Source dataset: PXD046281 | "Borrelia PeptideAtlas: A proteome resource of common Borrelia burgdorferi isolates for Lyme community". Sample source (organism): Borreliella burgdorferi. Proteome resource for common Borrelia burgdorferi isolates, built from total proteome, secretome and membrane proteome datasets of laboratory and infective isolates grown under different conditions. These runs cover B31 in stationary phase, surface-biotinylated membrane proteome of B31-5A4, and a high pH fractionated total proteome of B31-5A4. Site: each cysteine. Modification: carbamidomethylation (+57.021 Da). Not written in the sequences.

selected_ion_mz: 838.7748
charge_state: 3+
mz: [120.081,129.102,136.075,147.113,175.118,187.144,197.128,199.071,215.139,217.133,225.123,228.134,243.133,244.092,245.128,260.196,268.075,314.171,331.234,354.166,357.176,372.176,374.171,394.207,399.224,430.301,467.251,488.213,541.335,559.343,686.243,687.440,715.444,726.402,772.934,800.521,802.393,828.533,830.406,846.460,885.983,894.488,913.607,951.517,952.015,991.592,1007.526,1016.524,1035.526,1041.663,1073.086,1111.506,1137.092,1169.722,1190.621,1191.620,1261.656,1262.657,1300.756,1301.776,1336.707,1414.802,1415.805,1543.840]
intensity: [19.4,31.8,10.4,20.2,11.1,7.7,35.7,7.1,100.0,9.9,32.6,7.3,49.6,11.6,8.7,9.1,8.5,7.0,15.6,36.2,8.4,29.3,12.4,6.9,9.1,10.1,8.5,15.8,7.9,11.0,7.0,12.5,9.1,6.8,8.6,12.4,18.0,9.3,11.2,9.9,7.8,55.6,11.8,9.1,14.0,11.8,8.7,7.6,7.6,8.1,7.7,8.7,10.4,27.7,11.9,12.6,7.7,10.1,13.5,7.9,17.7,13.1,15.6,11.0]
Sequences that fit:
1. (-18.01)-EIELENPFENM(+15.99)GAQLLKEVAIK via the M+1 peak (0.90)
PTMs: cyclisation to pyroglutamate on the N-terminus and oxidation on M11
Share of listed intensity explained: 38%
Bonds covered: 13 of 21
Precursor neutral mass: 2513.303 Da (M+1 peak)
Order not fixed by the main ion series: E1-I2, E5-M11, G12-A13
Peak labels: 147.113 (y_1); 260.196 (y_2); 331.234 (y_3); 430.301 (y_4); 559.343 (y_5); 687.440 (y_6); 800.521 (y_7); 913.607 (y_8); 1041.663 (y_9); 1169.722 (y_11); 225.123 (b_2); 354.166 (b_3); 467.251 (b_4); 129.102 (y_1-H2O); 541.335 (y_5-H2O); 197.128 (a_2); 357.176 (LEN internal); 372.176 (ELE internal); 374.171 (PFE internal); 488.213 (ENPF internal); 120.081 (imm. F)